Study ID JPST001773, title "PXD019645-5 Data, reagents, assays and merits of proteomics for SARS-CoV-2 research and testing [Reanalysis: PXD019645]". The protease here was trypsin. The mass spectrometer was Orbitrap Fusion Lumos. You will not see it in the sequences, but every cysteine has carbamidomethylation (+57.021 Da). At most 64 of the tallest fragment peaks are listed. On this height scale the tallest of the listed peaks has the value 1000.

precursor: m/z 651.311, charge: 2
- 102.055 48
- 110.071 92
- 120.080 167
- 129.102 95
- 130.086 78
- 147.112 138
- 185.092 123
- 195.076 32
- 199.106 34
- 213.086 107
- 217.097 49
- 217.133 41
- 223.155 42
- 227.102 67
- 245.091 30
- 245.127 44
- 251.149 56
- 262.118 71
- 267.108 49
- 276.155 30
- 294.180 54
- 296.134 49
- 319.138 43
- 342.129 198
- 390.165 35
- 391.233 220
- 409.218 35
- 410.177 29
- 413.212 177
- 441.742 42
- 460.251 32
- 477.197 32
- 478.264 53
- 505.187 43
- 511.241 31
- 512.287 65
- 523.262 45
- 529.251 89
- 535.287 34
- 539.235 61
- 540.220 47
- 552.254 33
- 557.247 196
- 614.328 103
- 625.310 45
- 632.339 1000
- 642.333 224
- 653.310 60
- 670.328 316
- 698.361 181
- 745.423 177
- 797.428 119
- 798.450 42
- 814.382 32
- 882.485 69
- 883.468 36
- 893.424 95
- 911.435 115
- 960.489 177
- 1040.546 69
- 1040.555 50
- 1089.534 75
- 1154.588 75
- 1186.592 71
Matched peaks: 147.112 [y1 +K]; 276.155 [y2 +E]; 413.212 [y3 +H]; 698.361 [y5 +WV]; 797.428 [y6 +V]; 960.489 [y7 +Y]; 1089.534 [y8 +E]; 1186.592 [y9 +P]; 213.086 [b2 +DP]; 342.129 [b3 +E]; 505.187 [b4 +Y]; 129.102 [y1-H2O]; 130.086 [y1-NH3]; 195.076 [b2-H2O]; 185.092 [a2]; 477.197 [a4]; 390.165 [int PEY]; 552.254 [int WVHE]; 102.055 [imm(E)]; 110.071 [imm(H)]
Candidates:
  DPEYVWVHEK [0.99]
PTMs: none | Monoisotopic mass: 1300.6088 Da | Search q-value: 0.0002 | Precursor neutral mass: 1300.607 Da | Residues the ladder does not order: W6-V7